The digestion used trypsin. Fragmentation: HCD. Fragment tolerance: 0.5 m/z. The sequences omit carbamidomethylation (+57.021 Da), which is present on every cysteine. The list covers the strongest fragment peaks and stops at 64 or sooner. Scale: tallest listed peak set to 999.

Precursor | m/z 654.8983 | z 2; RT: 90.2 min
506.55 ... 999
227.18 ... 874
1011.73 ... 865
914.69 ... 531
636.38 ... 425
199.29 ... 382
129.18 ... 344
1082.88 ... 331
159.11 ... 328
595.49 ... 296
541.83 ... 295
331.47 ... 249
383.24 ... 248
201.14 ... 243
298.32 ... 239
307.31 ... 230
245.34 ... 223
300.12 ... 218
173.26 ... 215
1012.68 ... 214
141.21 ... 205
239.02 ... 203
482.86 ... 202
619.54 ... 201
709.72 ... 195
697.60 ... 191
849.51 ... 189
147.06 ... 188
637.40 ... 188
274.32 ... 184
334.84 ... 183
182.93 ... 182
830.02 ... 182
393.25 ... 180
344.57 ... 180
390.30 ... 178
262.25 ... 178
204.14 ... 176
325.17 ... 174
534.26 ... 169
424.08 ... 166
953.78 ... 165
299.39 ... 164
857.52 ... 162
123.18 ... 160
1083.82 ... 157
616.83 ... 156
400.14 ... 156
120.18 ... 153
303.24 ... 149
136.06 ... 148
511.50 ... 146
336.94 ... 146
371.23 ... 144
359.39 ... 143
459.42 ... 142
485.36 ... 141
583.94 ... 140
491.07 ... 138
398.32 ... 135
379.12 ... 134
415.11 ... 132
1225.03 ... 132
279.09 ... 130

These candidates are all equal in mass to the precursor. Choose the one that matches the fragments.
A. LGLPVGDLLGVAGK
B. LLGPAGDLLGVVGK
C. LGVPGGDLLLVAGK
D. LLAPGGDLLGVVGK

Choice D, LLAPGGDLLGVVGK. Counting the matched b and y ions gives 3 for A, 8 for B, 5 for C and 12 for D.

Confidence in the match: very high, 99%
Labelled peaks: y1-H2O+ (129.18); a2+ (199.29); y2+ (204.14); b2+ (227.18); b3+ (298.32); y3+ (303.24); y5+ (459.42); y11++ (506.55); y9+ (857.52); y10+ (914.69); y11+ (1011.73); y11+ M+1 (1012.68); y12+ (1082.88); y12+ M+1 (1083.82)